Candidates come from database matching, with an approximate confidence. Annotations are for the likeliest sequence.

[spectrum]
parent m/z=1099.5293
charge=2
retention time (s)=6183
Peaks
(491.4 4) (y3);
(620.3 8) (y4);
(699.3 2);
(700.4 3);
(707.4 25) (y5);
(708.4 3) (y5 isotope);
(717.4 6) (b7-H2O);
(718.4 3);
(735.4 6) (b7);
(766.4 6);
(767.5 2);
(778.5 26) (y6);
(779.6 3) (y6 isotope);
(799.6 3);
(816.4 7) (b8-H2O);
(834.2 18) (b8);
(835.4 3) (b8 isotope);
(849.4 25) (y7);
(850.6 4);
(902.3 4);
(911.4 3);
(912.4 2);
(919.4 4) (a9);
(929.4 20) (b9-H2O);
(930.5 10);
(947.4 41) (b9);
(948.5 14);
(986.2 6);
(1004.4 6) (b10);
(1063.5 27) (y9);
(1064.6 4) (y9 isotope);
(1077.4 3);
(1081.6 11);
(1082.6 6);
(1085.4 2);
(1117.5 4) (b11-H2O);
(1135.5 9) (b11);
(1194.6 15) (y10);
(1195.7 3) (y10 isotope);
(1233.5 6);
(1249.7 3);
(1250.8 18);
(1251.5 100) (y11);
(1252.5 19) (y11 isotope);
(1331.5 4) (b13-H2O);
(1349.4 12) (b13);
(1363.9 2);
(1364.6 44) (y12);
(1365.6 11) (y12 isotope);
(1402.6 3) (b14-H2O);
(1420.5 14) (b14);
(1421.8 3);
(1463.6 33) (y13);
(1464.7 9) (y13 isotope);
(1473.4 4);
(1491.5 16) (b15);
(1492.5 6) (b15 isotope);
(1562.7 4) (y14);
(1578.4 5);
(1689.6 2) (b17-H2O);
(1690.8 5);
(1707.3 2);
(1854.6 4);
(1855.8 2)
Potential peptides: {"AGYTDQVVIGMDVAASEFYR[Label:13C(6)]": 0.99}
Modifications: a heavy SILAC label on R20; Chemical formula: C91[13C]6H146N24O32S; Precursor error: -0.8 ppm; Intensity explained: 80%; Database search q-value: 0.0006; Species: Mus musculus; Residues the ladder does not order: A1-Q6, D12-V13, F18-R20

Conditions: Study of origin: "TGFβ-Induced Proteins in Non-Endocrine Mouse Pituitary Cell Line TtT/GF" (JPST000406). Sample from Mus musculus. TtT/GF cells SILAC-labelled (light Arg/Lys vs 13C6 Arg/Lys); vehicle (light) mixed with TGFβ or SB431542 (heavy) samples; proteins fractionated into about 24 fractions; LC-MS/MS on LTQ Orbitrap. Sample details: strain: TtT/GF; material: cultured cells; silac mix: vehicle (light) and SB431542 TGFβ receptor I inhibitor (heavy); fraction: fraction 2. Proteins were subjected to digestion with trypsin. Instrument for these spectra: LTQ Orbitrap. Low-resolution MS/MS; allow 0.5 m/z on fragment masses.